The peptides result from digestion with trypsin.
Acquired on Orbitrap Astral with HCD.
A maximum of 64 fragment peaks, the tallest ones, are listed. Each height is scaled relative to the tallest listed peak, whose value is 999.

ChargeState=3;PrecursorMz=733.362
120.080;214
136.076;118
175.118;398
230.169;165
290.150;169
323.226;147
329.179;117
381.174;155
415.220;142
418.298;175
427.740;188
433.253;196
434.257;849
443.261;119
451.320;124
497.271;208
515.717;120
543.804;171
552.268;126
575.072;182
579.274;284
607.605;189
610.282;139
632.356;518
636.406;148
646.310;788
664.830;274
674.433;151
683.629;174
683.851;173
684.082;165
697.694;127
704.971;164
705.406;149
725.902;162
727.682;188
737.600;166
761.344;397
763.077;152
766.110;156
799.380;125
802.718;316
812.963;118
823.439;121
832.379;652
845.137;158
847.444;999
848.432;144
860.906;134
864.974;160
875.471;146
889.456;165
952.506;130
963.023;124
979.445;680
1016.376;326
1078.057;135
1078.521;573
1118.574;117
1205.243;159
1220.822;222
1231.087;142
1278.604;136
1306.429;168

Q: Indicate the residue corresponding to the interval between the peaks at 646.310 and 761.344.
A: The peaks are 115.034 apart, matching aspartate (D) with residue mass 115.027.

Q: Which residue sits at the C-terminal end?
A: Arginine, R.

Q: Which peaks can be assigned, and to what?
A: {"y(1) +R": 175.118, "y(2) +D": 290.150, "y(5) +EQV": 646.310, "y(6) +D": 761.344, "y(6)++": 381.174, "y(7) +A": 832.379, "y(8) +F": 979.445, "y(9) +V": 1078.521, "b(1) +[TMTpro]-E": 434.257, "b(3) +PT": 632.356, "b(5) +TN": 847.444, "parent-NH3+++": 727.682, "int(TNI)": 329.179, "imm(F)": 120.080}

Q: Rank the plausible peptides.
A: [TMTpro]-EPTTNIC[Carbamidomethyl]VFADEQVDR (near certain)

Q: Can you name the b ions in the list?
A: b1, b3 and b5.

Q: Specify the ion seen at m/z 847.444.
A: The m/z 847.444 peak is b(5), meaning the first 5 residues (EPTTN), charge 1+.

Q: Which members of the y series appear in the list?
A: y1, y2, y5, y6, y7, y8 and y9.